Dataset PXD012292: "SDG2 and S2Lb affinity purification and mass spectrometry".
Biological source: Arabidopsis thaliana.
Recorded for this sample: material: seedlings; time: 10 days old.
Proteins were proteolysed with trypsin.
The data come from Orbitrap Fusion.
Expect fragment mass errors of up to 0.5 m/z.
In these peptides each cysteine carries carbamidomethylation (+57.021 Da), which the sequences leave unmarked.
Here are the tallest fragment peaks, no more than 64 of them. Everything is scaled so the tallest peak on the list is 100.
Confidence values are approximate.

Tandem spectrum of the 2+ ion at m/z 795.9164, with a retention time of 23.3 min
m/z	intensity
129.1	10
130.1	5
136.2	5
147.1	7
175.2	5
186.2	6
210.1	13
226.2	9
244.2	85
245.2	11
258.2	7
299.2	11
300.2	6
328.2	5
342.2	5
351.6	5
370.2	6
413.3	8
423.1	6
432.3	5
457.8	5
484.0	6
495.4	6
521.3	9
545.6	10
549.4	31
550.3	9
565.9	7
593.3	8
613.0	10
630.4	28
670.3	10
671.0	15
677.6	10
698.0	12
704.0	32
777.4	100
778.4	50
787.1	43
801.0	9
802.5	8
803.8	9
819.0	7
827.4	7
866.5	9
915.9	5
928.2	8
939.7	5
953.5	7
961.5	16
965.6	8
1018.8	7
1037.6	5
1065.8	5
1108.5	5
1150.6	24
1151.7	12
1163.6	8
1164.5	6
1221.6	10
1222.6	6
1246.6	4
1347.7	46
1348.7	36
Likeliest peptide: ALNAAGQVVHPSSDPK
Assignment confidence: 99%
Elemental formula: C68H111N21O23
Precursor mass error: +1.3 ppm
Intensity explained: 45%
Backbone bonds with an ion: 9 of 15
Order not fixed by the main ion series: A1-L2, G6-Q7, V9-H10, P11-D14
Labelled peaks: 129.1 = y1-H2O, 147.1 = y1, 226.2 = y2-H2O, 244.2 = y2, 299.2 = b3, 370.2 = b4, 413.3 = a5, 630.4 = y6, 704.0 = y14(2+), 787.1 = parent-H2O(2+), 866.5 = y8, 961.5 = b10, 965.6 = y9, 1150.6 = y11, 1151.7 = y11 M+1, 1221.6 = y12, 1222.6 = y12 M+1, 1347.7 = b14, 1348.7 = b14 M+1